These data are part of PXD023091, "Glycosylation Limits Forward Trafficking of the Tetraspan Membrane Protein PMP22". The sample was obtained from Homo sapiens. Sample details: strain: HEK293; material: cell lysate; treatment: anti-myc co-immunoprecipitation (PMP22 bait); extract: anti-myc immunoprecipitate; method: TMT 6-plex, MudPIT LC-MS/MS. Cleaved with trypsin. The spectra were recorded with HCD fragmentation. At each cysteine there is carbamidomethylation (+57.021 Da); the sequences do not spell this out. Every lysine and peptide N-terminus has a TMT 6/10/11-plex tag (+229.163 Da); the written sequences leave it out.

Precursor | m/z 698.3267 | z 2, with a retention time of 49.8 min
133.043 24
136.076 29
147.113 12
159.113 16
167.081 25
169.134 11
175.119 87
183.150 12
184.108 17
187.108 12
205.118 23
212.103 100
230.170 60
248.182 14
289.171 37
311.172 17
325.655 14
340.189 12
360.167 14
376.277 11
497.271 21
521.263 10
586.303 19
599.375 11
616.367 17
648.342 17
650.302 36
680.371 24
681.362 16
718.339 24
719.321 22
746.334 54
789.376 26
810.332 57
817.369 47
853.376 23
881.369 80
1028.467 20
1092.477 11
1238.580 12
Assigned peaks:
881.369,b_6
230.170,tag ion
810.332,b_5
746.334,b_5-CH4SO
817.369,b_6-CH4SO
650.302,b_4
133.043,immonium C(cam)
853.376,a_6
205.118,y_2
497.271,y_5-H2O
1028.467,b_8-CH4SO
586.303,b_4-CH4SO
311.172,int(PNV)
187.108,y_2-H2O
521.263,b_3
Ranked matches:
1. M[Oxidation]SGECAPNVSV | 99%
Intensity explained: 46%
Bonds covered: 5 of 10
Termini: one end was not made by the enzyme